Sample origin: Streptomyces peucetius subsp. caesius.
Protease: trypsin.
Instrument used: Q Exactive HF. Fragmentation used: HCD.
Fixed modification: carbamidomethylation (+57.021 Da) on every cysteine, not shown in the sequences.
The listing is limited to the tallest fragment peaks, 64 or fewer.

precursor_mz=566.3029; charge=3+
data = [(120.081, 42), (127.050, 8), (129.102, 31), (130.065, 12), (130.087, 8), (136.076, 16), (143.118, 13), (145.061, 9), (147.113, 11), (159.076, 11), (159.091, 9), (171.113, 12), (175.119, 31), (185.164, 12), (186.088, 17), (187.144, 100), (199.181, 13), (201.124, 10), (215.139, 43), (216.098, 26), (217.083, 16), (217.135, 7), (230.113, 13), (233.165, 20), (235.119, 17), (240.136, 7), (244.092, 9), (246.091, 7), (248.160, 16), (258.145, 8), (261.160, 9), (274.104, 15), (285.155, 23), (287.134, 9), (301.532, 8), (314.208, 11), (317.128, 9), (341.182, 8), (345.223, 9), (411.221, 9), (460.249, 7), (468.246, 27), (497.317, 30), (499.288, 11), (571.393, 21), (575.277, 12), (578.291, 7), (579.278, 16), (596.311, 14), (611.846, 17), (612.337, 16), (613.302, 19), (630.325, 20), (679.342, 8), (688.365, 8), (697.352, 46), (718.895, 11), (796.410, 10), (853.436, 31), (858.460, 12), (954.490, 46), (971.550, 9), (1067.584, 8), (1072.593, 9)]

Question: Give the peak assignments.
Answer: 187.144 a2, 697.352 y6, 954.490 y9, 215.139 b2, 853.436 y8, 129.102 y1-H2O, 468.246 y4, 285.155 internal-VAN, 630.325 b6, 613.302 b6-NH3, 186.088 internal-AN, 136.076 Y immonium, 579.278 y5-NH3, 248.160 y2, 230.113 internal-TQ, 143.118 internal-VA-CO, 171.113 internal-VA, 314.208 b3, 147.113 y1, 159.076 internal-TG, 499.288 b5, 201.124 internal-VT, 287.134 internal-TQG, 411.221 y3, 317.128 internal-ANM, 679.342 y6-H2O, 258.145 internal-TGV, 130.087 y1-NH3, 578.291 y5-H2O, 240.136 internal-TGV-H2O, 246.091 internal-NM

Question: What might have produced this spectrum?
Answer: TLVANMITGVTQGYTK
Conf.: confident

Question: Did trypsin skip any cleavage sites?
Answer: It has none.

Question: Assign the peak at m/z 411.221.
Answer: m/z 411.221 is y3: the last 3 residues (YTK), charge 1+.